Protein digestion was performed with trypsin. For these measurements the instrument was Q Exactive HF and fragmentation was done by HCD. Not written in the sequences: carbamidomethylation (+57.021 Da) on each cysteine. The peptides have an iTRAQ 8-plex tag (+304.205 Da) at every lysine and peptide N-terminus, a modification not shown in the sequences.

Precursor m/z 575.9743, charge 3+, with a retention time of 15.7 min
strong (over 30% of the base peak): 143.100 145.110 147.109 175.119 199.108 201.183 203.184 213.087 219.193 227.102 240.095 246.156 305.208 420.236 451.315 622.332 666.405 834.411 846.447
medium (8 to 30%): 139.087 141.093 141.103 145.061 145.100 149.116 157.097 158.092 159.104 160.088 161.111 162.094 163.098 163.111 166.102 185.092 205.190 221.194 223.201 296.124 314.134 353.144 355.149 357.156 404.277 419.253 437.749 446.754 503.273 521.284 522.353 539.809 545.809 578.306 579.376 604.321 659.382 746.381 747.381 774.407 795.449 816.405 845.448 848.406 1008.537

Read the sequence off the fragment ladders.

The neutral mass is 1724.901 Da for the 3+ precursor at m/z 575.9743.

y series, read from the C-terminus, starting from water plus a proton (19.018):
y1 451.315: +432.297 = K(+304.21)
y2 522.353: +71.038 = A
y3 579.376: +57.023 = G
y4 666.405: +87.029 = S
y5 795.449: +129.044 = E
Intact peptide (MH+) less the final y ion: 930.46 = an unread stretch

The b ions, taken from the N-terminus, build up from a proton (1.007):
b1 420.236: +419.229 = a gap consistent with D, after taking off the terminal +304.21
b2 521.284: +101.048 = T
b3 622.332: +101.048 = T
b5 834.411: +212.079 = maybe D + P; order not shown

Joining the ladders at b 834.411 and y 795.449: 97.06 = P

Result: [419.229]TT[212.079]PESGAK, incomplete where a mass is shown.

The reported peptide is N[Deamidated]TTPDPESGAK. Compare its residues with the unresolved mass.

[iTRAQ8plex]-N[Deamidated] accounts for the 419.229 gap (calc. 419.232).
PD accounts for the 212.079 gap (calc. 212.080).
The peptide's calculated mass is 1724.904 Da.

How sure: 98%
Ions assigned: int(TPD-H2O) = 296.124, int(TPD) = 314.134, b1 = 420.236, y6-H2O^2 = 437.749, y6^2 = 446.754, y1 = 451.315, b2-H2O = 503.273, b2 = 521.284, y2 = 522.353, y3 = 579.376, b3-H2O = 604.321, b3 = 622.332, y4 = 666.405, y5 = 795.449, b5-H2O = 816.405, b5 = 834.411